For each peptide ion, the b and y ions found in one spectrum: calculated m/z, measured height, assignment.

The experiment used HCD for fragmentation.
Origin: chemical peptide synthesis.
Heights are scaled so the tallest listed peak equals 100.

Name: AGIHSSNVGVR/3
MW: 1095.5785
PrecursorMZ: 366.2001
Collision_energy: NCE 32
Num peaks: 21
129.066 3 b2
137.597 1 y2++
166.108 1 y3++
175.119 33 y1
190.108 1 b4++
215.642 1 y4++
242.150 1 b3
274.187 10 y2
331.209 100 y3
379.209 10 b4
428.225 7 y8++
430.277 14 y4
466.241 6 b5
484.767 1 y9++
513.278 1 y10++
544.320 3 y5
553.273 4 b6
631.352 4 y6
667.316 11 b7
718.384 13 y7
855.443 2 y8

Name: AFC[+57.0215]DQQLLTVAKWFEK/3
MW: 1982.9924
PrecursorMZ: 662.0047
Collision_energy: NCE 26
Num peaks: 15
147.113 2 y1
219.113 17 b2
276.155 2 y2
379.143 7 b3
504.779 3 y8++
609.303 3 y4
681.893 6 y11++
737.398 10 y5
745.922 13 y12++
803.435 61 y13++
808.435 6 y6
883.451 100 y14++
956.985 3 y15++
1008.551 11 y8
1121.635 2 y9

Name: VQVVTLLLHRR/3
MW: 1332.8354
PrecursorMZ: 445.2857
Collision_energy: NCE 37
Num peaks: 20
175.119 65 y1
228.134 58 b2
234.643 2 y3++
291.185 5 y4++
327.203 6 b3
331.220 4 y2
347.727 9 y5++
404.269 16 y6++
454.793 49 y7++
468.279 11 y3
504.327 63 y8++
553.861 100 y9++
581.363 10 y4
617.891 30 y10++
694.447 10 y5
753.487 2 b7
807.531 5 y6
866.571 4 b8
908.579 11 y7
1007.647 3 y8

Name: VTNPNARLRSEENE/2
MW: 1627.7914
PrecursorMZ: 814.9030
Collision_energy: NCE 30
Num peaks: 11
201.123 18 b2
262.103 22 y2
315.166 10 b3
511.796 33 b9++
555.312 17 b10++
619.834 58 b11++
657.823 63 y11++
684.355 100 b12++
714.845 30 y12++
741.376 72 b13++
876.406 18 y7